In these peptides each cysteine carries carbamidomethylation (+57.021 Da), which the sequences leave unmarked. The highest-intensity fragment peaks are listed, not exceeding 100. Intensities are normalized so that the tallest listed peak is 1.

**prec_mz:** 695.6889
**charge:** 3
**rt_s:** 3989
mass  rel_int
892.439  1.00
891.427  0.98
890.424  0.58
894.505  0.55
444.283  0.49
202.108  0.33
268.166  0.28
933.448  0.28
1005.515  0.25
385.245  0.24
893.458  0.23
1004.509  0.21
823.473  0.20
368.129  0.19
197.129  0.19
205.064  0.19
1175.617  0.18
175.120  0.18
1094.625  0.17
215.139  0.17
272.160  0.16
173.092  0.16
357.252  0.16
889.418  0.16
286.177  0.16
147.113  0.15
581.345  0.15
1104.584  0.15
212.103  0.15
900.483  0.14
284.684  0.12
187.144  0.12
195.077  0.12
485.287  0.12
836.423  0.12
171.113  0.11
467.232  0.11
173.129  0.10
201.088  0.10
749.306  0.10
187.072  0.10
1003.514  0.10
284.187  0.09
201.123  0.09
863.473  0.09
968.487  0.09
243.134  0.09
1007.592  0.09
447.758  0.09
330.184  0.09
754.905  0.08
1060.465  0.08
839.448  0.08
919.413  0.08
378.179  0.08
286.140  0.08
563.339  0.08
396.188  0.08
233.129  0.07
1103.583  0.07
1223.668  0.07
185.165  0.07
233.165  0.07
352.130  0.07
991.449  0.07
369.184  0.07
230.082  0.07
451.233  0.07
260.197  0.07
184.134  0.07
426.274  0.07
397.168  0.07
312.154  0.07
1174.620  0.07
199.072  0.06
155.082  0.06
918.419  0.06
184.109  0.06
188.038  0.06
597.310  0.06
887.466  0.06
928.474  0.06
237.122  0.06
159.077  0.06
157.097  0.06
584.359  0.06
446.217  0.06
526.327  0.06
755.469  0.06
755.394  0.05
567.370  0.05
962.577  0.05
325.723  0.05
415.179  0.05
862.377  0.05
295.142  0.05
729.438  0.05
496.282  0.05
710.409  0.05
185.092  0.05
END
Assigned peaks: y1 = 147.113; y2 = 260.197; y4 = 444.283; y5 = 581.345; y7 = 823.473; y8 = 894.505; y8++ = 447.758; y9 = 1007.592; y10 = 1094.625; y11 = 1223.668; y14++ = 754.905; b2 = 212.103; b7 = 749.306; b9 = 991.449; y4-H2O = 426.274; y17-H2O++ = 928.474; b2-NH3 = 195.077; b3-H2O = 295.142; b4-H2O = 396.188; b10-H2O = 1060.465; a2 = 184.109; int. SIA = 272.160; int. DGL = 286.140; int. AEIH = 451.233
Top candidate: NPTTYDGLESIAEIHPSIK
Conf.: high
Modifications: none; Elemental formula: C92H145N23O32; Precursor mass error: +1.1 ppm; Matched intensity: 24%; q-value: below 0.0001; Source protein: Photosystem II extrinsic protein V (psbV, D1J771); Residues: 102-120; Taxon: Ectocarpus siliculosus; Precursor neutral mass: 2084.045 Da

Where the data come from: The sample under study is from Ectocarpus siliculosus. Histones acid-extracted from isolated nuclei, TCA-precipitated, separated on 14% SDS-PAGE; bands excised and digested with trypsin/LysC (or chymotrypsin, ArgC, elastase); nanoLC-MS/MS on Q Exactive HF-X or TripleTOF 6600, Mascot search. Recorded for this sample: strain: Ec32; material: histones from isolated nuclei; extract: acid-extracted histones, SDS-PAGE gel band, protease digest. The proteins were cleaved with trypsin. The measurements used Q Exactive HF-X as the mass spectrometer and HCD for fragmentation.